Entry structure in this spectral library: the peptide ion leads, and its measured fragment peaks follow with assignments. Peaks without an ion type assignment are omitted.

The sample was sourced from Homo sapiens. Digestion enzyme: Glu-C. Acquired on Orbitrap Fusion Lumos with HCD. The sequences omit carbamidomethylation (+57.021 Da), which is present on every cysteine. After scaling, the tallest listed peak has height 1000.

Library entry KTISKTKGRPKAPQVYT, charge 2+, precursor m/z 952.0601
	136.076[46] <imm Y>
	216.134[82] <internal SK>
	226.118[132] <internal PQ>
	230.150[65] <b2>
	325.187[182] <internal PQV>
	343.234[85] <b3>
	412.256[70] <b4-H2O>
	430.266[111] <b4>
	488.251[110] <internal PQVY>
	558.362[335] <b5>
	607.309[328] <y5>
	640.398[56] <b12-NH3(2+)>
	648.909[48] <b12(2+)>
	659.409[71] <b6>
	678.347[69] <y6>
	761.466[334] <b14(2+)>
	780.945[121] <y14(2+)>
	787.504[172] <b7>
	801.995[79] <b15-H2O(2+)>
	802.490[147] <b15-NH3(2+)>
	810.999[880] <b15(2+)>
	828.483[79] <y15-H2O(2+)>
	837.489[185] <y15(2+)>
	879.508[55] <y16-NH3(2+)>
	883.526[96] <b16-H2O(2+)>
	884.022[146] <b16-NH3(2+)>
	888.013[223] <y16(2+)>
	892.531[1000] <b16(2+)>
	903.494[165] <y8>
	943.053[520] <prec-H2O(2+)>
	943.552[762] <prec-NH3(2+)>
	1000.627[245] <b9>
	1116.616[398] <y10>
	1225.773[198] <b11>
	1227.694[56] <y11-NH3>
	1244.711[243] <y11>
	1268.817[104] <a12>
	1279.785[67] <b12-NH3>
	1296.811[477] <b12>
	1345.758[556] <y12>
	1473.850[132] <y13>
	1560.884[244] <y14>
	1673.964[54] <y15>
Confidence in the match: very high, 99%

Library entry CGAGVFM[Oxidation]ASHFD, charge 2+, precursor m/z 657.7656
	110.071[359] <imm H>
	120.081[809] <imm F>
	133.043[224] <a1>
	186.087[155] <internal GAG>
	218.060[667] <b2>
	281.113[165] <y2>
	289.097[1000] <b3>
	346.119[481] <b4>
	400.165[184] <y3-H2O>
	417.192[339] <a5>
	418.173[349] <y3>
	445.187[203] <b5>
	505.206[197] <y4>
	576.242[202] <y5>
	723.278[294] <y6>
	806.348[280] <y7-CH4SO>
	870.347[778] <y7>
	962.438[295] <y9-CH4SO>
	1026.437[390] <y9>
	1097.471[184] <y10>
Confidence in the match: very high, 99%

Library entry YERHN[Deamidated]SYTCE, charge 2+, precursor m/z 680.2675
	133.043[306] <imm C(cam)>
	136.076[315] <imm Y>
	148.061[147] <y1>
	234.091[70] <internal TC-CO>
	262.086[375] <internal TC>
	265.119[104] <a2>
	290.081[275] <y2-H2O>
	308.092[1000] <y2>
	394.671[86] <b6(2+)>
	409.140[250] <y3>
	449.215[242] <b3>
	476.203[96] <b7(2+)>
	517.721[172] <b8-H2O(2+)>
	526.730[109] <b8(2+)>
	586.274[268] <b4>
	598.738[152] <y9(2+)>
	701.301[473] <b5>
	788.334[157] <b6>
	923.401[130] <a7>
	951.397[168] <b7>
	1024.449[68] <a8>
	1034.434[163] <b8-H2O>
	1052.444[94] <b8>
Confidence in the match: very high, 99%

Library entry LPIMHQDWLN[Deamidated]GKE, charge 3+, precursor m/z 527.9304
	110.071[99] <imm H>
	148.061[226] <y1>
	159.092[345] <imm W>
	183.149[691] <a2>
	186.124[301] <internal GK>
	211.144[454] <b2>
	269.107[151] <internal MH>
	276.156[242] <y2>
	301.151[163] <internal N[Deamidated]GK>
	333.177[542] <y3>
	342.185[73] <internal PIM>
	381.152[70] <internal HQD>
	382.191[78] <internal IMH>
	414.236[76] <internal LN[Deamidated]GK>
	430.195[87] <y4-H2O>
	448.205[1000] <y4>
	479.244[186] <internal PIMH>
	490.237[687] <y12(3+)>
	511.250[132] <b8(2+)>
	512.193[124] <internal MHQD>
	561.289[397] <y5>
	564.262[234] <y9(2+)>
	607.302[114] <internal PIMHQ>
	629.782[332] <y10(2+)>
	677.319[78] <y11-H2O(2+)>
	686.324[303] <y11(2+)>
	722.329[408] <internal PIMHQD>
	725.845[125] <y12-H2O(2+)>
	734.850[707] <y12(2+)>
	747.370[275] <y6>
	835.413[133] <b7>
	862.397[175] <y7>
	973.432[75] <y8-NH3>
	990.455[149] <y8>
	1021.492[332] <b8>
	1127.513[156] <y9>
	1258.553[118] <y10>
Confidence in the match: very high, 98%

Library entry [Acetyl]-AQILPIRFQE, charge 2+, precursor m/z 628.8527
	101.071[106] <imm Q>
	102.055[75] <imm E>
	114.055[84] <b1>
	120.081[671] <imm F>
	130.050[110] <y1-H2O>
	148.060[298] <y1>
	214.118[57] <a2>
	242.113[660] <b2>
	327.202[127] <a3>
	355.198[359] <b3>
	450.273[56] <b4-H2O>
	546.813[130] <b9-NH3(2+)>
	789.425[1000] <y6>
	902.509[326] <y7>
	1015.593[116] <y8>
Confidence in the match: high, 90%